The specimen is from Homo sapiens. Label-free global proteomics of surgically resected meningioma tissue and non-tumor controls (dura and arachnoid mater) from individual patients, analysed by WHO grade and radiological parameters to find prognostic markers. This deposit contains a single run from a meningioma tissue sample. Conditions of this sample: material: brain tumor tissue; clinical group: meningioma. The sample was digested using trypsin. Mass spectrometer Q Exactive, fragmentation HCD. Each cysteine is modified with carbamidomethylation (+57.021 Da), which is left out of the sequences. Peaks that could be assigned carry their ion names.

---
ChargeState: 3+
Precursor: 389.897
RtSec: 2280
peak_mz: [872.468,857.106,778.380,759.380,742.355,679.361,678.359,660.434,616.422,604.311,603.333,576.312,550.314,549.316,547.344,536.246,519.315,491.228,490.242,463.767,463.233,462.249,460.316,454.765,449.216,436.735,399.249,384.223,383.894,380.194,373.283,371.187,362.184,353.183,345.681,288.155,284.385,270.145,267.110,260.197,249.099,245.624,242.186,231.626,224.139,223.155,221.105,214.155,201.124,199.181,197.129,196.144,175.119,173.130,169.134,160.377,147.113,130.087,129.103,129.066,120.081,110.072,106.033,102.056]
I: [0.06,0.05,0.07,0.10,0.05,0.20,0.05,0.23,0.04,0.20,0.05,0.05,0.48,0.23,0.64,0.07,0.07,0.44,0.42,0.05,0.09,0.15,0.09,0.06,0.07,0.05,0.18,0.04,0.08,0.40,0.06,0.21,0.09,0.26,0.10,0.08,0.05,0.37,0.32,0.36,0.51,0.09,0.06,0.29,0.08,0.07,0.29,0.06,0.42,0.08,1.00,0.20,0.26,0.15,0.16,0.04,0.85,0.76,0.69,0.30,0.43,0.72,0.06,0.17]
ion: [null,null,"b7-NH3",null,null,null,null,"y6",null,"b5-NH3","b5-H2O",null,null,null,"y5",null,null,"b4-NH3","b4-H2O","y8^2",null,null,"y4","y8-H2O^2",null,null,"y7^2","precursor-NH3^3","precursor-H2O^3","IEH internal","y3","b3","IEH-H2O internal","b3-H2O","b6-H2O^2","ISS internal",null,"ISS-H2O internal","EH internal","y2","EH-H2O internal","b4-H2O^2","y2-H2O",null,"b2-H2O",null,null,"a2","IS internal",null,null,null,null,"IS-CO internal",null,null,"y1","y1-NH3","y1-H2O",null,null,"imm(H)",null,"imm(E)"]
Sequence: QIEHISSLIK (prob. 99%)
Modifications: none
Molecular formula: C52H90N14O16
Matched intensity: 65%
Bonds covered: 8 of 9
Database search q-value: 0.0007
Termini: one end was not made by the enzyme